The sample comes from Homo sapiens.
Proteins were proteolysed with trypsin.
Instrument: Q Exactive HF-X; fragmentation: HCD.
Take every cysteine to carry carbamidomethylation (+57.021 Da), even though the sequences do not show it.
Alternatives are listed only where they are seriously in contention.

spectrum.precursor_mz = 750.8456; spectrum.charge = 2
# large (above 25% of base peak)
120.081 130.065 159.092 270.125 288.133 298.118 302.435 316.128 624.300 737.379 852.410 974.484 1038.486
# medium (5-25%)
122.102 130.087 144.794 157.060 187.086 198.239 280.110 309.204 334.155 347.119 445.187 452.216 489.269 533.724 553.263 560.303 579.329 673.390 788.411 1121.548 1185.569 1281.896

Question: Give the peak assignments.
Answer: 120.08 Imm-F, 288.13 a2, 316.13 b2, 852.41 y8, 159.09 Imm-W, 298.12 b2-H2O, 624.30 y6, 974.48 y9-CH4SO, 1038.49 y9, 737.38 y7, 445.19 b3-H2O, 560.30 y6-CH4SO, 788.41 y8-CH4SO, 673.39 y7-CH4SO, 553.26 y5, 334.16 internal WF, 452.22 y4, 130.09 y1-NH3

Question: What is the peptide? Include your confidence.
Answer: EWFWDLATGTM(+15.99)K
Confidence: near certain, 99%
Next best: nothing close

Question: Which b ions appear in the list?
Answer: b2.